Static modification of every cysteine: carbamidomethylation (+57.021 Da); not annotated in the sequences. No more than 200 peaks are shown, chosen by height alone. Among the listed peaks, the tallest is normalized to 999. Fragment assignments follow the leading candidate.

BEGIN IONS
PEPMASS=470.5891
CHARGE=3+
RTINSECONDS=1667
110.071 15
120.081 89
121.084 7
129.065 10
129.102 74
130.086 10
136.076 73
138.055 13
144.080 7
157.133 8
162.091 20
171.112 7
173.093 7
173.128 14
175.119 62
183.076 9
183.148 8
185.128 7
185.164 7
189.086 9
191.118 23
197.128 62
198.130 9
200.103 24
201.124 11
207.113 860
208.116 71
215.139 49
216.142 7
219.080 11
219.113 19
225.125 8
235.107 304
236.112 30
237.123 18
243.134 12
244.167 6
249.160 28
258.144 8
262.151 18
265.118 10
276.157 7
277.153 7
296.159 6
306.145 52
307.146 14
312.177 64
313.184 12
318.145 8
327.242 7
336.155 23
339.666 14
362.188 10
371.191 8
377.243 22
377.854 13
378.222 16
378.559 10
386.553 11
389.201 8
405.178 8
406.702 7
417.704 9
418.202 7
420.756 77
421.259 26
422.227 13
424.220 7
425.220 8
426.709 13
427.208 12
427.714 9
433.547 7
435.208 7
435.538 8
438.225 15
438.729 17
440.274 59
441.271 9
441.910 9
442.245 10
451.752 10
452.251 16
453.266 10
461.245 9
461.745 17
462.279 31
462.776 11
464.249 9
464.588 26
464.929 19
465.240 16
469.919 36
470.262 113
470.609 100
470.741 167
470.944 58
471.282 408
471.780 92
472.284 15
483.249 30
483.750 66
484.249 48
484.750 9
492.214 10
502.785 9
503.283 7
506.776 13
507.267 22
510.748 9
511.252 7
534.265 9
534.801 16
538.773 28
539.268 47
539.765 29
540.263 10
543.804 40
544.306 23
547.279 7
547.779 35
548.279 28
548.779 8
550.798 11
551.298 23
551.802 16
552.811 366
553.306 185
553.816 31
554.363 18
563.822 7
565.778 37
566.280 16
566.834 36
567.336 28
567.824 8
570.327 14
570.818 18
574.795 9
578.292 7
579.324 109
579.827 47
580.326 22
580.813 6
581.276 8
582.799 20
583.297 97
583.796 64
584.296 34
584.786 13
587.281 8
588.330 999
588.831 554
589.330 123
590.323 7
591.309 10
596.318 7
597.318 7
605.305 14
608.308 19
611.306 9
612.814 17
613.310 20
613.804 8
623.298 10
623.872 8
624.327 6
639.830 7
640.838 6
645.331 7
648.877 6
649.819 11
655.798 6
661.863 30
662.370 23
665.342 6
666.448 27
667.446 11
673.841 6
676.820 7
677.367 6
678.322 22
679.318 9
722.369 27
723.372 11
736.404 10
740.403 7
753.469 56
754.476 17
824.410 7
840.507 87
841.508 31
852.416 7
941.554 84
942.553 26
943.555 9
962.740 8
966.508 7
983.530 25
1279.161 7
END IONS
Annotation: 110.071 (imm(H)), 120.081 (imm(F)), 121.084 (imm(F) 13C), 136.076 (imm(Y)), 173.128 (int(SL-CO)), 175.119 (y(1)), 189.086 (int(TS)), 191.118 (int(FA-CO)), 201.124 (int(SL)), 207.113 (a(2)), 208.116 (a(2) 13C), 219.113 (int(FA)), 235.107 (b(2)), 236.112 (b(2) 13C), 237.123 (int(YT-CO)), 265.118 (int(YT)), 306.145 (b(3)), 307.146 (b(3) 13C), 312.177 (y(2)), 318.145 (int(AYT-H2O)), 336.155 (int(AYT)), 377.243 (y(6)++), 389.201 (int(TSSL)), 420.756 (y(7)++), 421.259 (y(7)++ 13C), 440.274 (y(3)), 462.279 (y(8)-H2O++), 462.776 (y(8)-H2O++ 13C), 464.588 (prec-H2O+++), 543.804 (y(9)-H2O++), 544.306 (y(9)-H2O++ 13C), 552.811 (y(9)++), 579.324 (y(10)-H2O++), 579.827 (y(10)-H2O++ 13C), 580.326 (y(10)-H2O++ 13C2), 588.330 (y(10)++), 588.831 (y(10)++ 13C), 589.330 (y(10)++ 13C2), 661.863 (y(11)++), 662.370 (y(11)++ 13C), 666.448 (y(5)), 667.446 (y(5) 13C), 753.469 (y(6)), 754.476 (y(6) 13C), 840.507 (y(7)), 841.508 (y(7) 13C), 941.554 (y(8)), 942.553 (y(8) 13C), 943.555 (y(8) 13C2)
Proposed peptide: SFAYTSSLIKHR
Conf.: firm
Modified residues: none
Formula: C64H100N18O18
Backbone bonds with an ion: 10 of 11
Measured neutral mass: 1408.745 Da
Residues whose order the peaks leave open: none

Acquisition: Sample conditions: run type: standard. Frag. method: HCD. The sample consists of synthetic peptides.